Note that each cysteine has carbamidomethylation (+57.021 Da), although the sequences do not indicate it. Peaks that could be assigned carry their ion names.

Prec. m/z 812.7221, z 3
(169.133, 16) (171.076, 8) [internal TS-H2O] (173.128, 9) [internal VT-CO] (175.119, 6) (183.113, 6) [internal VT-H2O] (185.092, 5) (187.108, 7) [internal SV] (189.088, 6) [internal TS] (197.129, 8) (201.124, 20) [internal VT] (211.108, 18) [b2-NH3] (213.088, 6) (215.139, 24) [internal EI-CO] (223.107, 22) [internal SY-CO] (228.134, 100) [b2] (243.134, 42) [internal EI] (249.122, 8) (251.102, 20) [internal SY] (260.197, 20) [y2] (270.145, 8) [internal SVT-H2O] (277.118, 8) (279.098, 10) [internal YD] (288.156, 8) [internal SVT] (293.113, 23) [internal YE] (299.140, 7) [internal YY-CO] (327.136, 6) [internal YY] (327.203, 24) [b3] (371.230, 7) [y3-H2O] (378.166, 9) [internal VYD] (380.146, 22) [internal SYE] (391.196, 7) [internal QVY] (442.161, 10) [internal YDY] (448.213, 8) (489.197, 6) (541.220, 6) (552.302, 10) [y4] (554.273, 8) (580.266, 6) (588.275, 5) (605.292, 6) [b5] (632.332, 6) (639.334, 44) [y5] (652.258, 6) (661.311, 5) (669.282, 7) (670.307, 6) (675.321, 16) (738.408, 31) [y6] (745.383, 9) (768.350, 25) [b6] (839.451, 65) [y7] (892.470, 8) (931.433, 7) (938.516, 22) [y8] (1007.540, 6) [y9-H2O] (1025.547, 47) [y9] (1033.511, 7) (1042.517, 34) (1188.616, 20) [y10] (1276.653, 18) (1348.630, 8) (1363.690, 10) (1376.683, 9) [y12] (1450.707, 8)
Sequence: VQVYDYYETSYSVTVSYEIK
Chance of being right: 0.99
Alternatives: n/a
Theoretical neutral mass: 2435.1420 Da | Mass error: +1.0 ppm | Backbone bonds with an ion: 13 of 19 | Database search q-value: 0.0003 | Precursor neutral mass: 2435.144 Da | Residues whose order the peaks leave open: V1-Q2, Y4-D5, Y7-E8, T9-S10, Y17-E18, I19-K20

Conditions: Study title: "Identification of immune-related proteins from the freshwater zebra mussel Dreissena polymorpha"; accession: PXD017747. Organism of origin: Dreissena polymorpha. The proteins had been digested by trypsin. Spectra were acquired on Q Exactive HF.